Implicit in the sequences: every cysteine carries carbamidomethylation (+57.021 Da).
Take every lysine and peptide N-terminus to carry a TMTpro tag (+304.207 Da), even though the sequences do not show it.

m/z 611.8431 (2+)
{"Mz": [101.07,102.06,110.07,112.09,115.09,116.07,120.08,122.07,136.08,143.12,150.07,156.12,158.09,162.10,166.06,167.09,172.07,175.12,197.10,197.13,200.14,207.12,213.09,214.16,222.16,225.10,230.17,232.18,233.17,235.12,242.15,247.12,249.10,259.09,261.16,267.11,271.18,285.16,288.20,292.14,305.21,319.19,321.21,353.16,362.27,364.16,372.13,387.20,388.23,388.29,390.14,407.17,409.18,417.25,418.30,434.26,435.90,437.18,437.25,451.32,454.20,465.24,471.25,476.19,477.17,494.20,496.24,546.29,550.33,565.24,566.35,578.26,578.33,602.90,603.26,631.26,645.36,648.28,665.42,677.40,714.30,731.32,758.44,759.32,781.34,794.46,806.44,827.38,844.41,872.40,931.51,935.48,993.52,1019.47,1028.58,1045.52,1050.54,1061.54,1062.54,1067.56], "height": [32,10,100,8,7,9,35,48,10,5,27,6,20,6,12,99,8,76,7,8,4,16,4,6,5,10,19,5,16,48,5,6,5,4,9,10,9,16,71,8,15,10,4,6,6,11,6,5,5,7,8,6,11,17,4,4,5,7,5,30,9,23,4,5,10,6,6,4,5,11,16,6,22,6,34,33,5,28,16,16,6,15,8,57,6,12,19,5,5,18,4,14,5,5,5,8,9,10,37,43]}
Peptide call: CLVEELR, probability 99%
Modifications: only the fixed ones
Bonds covered: 6 of 6
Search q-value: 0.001
Observed mass: 1221.672 Da
Residues whose order the peaks leave open: none
Fragment ions: 175.12 (y1+) | 288.20 (y2+) | 417.25 (y3+) | 546.29 (y4+) | 645.36 (y5+) | 758.44 (y6+) | 465.24 (b1+) | 578.33 (b2+) | 677.40 (b3+) | 806.44 (b4+) | 935.48 (b5+) | 158.09 (y1-NH3+) | 271.18 (y2-NH3+) | 437.25 (a1+) | 550.33 (a2+) | 102.06 (E immonium) | 112.09 (R-NH3 immonium) | 305.21 (intact tag)

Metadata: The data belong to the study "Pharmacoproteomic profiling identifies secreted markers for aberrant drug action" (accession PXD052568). Taxonomy: Homo sapiens. Sample details: strain: HepaRG. The enzyme used for digestion was trypsin.